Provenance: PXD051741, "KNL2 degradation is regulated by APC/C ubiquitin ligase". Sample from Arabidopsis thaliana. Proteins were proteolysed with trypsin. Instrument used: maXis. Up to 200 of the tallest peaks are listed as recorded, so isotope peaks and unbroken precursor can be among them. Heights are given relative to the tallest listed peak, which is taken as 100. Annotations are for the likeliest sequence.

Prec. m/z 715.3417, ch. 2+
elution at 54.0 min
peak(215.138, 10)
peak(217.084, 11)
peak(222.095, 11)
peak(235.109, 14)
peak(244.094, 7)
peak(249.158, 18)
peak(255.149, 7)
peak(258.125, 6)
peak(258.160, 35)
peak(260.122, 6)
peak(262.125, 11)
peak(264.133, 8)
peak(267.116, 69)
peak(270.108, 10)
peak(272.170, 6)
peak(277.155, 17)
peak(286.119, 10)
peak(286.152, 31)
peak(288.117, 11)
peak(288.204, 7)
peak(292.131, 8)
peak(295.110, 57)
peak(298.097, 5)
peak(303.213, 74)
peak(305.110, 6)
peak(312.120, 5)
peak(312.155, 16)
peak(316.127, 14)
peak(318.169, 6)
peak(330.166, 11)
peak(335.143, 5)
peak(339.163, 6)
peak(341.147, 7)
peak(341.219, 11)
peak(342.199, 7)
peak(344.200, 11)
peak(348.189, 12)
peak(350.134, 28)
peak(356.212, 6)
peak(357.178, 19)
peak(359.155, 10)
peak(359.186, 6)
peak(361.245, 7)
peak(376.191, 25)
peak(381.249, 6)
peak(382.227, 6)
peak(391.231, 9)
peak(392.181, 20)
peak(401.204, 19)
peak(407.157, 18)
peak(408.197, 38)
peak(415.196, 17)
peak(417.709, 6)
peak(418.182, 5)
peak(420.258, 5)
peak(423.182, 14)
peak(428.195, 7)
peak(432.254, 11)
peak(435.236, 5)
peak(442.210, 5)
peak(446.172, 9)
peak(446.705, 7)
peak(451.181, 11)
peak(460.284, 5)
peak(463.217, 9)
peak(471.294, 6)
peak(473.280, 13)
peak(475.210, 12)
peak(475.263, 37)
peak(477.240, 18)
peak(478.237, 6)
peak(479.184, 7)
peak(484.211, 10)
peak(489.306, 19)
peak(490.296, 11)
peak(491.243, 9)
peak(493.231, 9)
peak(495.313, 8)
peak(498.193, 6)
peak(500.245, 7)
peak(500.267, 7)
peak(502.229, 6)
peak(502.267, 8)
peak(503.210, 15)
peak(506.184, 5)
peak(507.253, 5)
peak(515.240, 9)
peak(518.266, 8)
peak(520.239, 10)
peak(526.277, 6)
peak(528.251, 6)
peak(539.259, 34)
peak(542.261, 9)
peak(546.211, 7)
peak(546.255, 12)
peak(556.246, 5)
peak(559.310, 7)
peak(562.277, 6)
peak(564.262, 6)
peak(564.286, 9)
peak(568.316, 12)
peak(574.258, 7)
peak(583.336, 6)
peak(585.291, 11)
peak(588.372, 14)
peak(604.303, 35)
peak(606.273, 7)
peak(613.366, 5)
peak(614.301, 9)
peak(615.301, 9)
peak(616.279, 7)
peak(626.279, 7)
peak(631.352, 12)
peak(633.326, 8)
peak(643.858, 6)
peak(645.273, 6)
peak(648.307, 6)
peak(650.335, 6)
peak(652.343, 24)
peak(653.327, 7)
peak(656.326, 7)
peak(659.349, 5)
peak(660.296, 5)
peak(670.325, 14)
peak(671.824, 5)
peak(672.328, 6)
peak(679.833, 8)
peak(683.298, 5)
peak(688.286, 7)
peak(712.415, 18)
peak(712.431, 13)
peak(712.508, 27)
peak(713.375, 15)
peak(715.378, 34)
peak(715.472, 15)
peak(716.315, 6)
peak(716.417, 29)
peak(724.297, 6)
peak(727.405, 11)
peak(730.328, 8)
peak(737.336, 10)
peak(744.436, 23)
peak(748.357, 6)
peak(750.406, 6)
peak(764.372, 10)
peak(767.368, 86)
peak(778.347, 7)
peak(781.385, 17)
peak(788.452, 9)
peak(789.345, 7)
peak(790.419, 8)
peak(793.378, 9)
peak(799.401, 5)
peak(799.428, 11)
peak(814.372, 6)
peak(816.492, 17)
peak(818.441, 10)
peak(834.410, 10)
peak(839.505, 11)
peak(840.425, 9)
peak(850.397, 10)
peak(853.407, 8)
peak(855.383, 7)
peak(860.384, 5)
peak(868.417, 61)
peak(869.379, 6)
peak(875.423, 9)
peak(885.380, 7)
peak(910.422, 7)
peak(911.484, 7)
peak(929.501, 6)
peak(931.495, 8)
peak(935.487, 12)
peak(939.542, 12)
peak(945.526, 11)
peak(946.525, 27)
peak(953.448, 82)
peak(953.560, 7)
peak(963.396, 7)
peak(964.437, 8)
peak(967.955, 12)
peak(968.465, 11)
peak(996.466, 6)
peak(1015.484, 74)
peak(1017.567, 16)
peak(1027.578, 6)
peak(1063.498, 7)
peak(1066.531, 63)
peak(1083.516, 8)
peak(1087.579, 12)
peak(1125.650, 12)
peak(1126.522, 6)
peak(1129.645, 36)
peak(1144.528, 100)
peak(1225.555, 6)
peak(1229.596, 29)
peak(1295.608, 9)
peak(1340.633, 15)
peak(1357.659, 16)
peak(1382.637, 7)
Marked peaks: 376.191: y4; 539.259: y5 +Y; 652.343: y6 +L; 781.385: y7 +E; 868.417: y8 +S; 1015.484: y9 +F; 1144.528: y10 +E; 286.152: b2 +VW; 415.196: b3 +E; 778.347: b6 +FSE; 850.397: y8-18; 1126.522: y10-18; 564.262: y10-17(2+); 258.160: a2; 312.155: internal-SEL-18; 330.166: internal-SEL; 463.217: internal-ELYG; 493.231: internal-SELY
Best match: VWEFSELYGSGR
Conf.: near certain, 99%
Mods: none | Molecular formula: C66H92N16O20 | Matched intensity: 18% | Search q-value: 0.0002